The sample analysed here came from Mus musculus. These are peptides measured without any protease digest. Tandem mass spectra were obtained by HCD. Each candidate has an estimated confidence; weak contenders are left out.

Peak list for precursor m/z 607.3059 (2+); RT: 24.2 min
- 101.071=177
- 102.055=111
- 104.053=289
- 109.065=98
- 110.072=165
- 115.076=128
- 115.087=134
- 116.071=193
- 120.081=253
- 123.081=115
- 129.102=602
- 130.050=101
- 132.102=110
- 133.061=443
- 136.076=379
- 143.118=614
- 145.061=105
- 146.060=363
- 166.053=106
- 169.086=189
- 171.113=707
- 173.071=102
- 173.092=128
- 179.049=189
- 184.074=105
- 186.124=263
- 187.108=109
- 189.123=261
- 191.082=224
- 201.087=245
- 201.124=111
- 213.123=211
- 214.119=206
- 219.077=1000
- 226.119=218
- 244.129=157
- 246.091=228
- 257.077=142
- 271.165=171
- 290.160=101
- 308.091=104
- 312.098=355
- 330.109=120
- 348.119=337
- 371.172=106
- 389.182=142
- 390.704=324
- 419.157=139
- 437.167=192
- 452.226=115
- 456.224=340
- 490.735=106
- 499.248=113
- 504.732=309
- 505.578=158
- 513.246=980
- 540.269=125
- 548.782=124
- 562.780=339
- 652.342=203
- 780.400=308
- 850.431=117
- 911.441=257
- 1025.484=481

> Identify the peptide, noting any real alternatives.
KDHASIQMNVA (prob. 0.99)

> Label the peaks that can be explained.
* 101.071 = imm. Q
* 104.053 = imm. M
* 110.072 = imm. H
* 171.113 = y2-H2O
* 189.123 = y2
* 226.119 = b2-H2O
* 244.129 = b2
* 390.704 = b7^2+
* 452.226 = b4
* 456.224 = b8^2+
* 504.732 = b9-NH3^2+
* 513.246 = b9^2+
* 562.780 = b10^2+
* 652.342 = b6
* 780.400 = b7
* 911.441 = b8
* 1025.484 = b9

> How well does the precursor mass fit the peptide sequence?
The mass error is +4.2 ppm, as the calculated m/z is 607.3033.